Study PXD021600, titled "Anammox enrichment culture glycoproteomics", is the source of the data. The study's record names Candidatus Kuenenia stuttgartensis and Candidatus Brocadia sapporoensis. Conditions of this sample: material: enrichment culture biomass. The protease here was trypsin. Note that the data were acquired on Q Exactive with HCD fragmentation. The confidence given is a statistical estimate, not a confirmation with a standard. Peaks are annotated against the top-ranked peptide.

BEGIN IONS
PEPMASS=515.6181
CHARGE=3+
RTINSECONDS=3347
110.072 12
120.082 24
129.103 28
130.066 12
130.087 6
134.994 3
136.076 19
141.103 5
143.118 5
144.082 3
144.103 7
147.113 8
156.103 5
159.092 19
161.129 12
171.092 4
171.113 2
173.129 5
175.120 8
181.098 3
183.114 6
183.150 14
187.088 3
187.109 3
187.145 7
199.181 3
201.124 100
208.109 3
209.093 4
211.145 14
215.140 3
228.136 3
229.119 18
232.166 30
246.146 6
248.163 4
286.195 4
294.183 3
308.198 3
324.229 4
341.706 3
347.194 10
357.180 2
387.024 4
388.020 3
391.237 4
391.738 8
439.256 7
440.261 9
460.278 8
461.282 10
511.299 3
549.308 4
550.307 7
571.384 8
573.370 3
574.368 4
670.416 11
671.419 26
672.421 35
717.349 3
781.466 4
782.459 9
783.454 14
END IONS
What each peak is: 147.113 y1 +K; 248.163 y2 +T; 571.384 y5 +PLL; 286.195 y5++; 717.349 b6; 129.103 y1-H2O; 130.087 y1-NH3; 159.092 W immonium
What it could be:
  KTTQEEWAPLLTK (prob. 90%)
PTMs: none
Elemental formula: C70H113N17O22
Calculated mass: 1543.8246 Da
Precursor mass error: +5.1 ppm
Explained intensity: 13%
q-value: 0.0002